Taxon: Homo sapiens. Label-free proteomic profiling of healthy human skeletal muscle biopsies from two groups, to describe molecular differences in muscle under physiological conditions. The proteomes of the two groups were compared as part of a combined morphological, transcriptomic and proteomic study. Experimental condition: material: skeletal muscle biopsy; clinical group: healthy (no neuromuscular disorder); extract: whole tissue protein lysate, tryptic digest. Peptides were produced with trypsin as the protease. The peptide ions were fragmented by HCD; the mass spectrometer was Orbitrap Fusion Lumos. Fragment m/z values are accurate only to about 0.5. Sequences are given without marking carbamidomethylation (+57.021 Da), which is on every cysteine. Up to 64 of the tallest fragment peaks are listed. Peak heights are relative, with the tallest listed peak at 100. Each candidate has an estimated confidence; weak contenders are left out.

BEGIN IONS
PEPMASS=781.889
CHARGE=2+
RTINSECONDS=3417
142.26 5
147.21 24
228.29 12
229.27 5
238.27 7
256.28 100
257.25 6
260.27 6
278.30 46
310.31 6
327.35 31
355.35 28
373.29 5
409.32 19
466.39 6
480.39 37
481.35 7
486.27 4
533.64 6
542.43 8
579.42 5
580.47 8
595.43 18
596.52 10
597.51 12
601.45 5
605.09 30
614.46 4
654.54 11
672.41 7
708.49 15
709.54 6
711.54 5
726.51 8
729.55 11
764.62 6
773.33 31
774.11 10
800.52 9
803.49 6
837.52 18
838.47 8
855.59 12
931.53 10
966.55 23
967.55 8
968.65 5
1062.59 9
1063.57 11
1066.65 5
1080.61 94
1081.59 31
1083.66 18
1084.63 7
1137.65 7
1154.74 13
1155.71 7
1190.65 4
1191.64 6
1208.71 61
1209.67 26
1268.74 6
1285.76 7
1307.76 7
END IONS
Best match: [Formyl]-LNVKNEELDAMMK, 0.85
Modifications: formylation on the N-terminus; Elemental formula: C65H111N17O23S2; Calculated monoisotopic mass: 1561.7480 Da; Protein match: Myosin regulatory light chain 11 (MYL11, Q96A32); Precursor neutral mass: 1561.763 Da
Peak identities: 256.28 [b(2)] | 1080.61 [y(9)] | 1208.71 [y(10)] | 278.30 [y(2)] | 480.39 [y(4)] | 773.33 [prec-H2O^2] | 327.35 [a(3)] | 1081.59 [y(9)+i] | 605.09 [y(10)^2] | 355.35 [b(3)] | 1209.67 [y(10)+i] | 147.21 [y(1)] | 966.55 [y(8)] | 409.32 [y(3)] | 1083.66 [b(9)] | 595.43 [y(5)] | 837.52 [y(7)] | 708.49 [y(6)] | 1154.74 [b(10)] | 855.59 [b(7)] | 597.51 [b(5)] | 228.29 [a(2)] | 654.54 [y(11)^2] | 1063.57 [y(9)-NH3] | 1062.59 [y(9)-H2O] | 542.43 [b(9)^2] | 580.47 [b(5)-NH3] | 726.51 [b(6)] | 967.55 [y(8)+i] | 1307.76 [y(11)] | 1285.76 [b(11)] | 1084.63 [b(9)+i] | 1137.65 [b(10)-NH3] | 481.35 [y(4)+i] | 238.27 [b(2)-H2O] | 1155.71 [b(10)+i] | 466.39 [b(4)-NH3] | 1268.74 [b(11)-NH3] | 1191.64 [y(10)-NH3] | 260.27 [y(2)-H2O] | 1066.65 [b(9)-NH3] | 142.26 [b(1)] | 579.42 [b(5)-H2O] | 968.65 [b(8)] | 711.54 [y(12)^2] | 1190.65 [y(10)-H2O]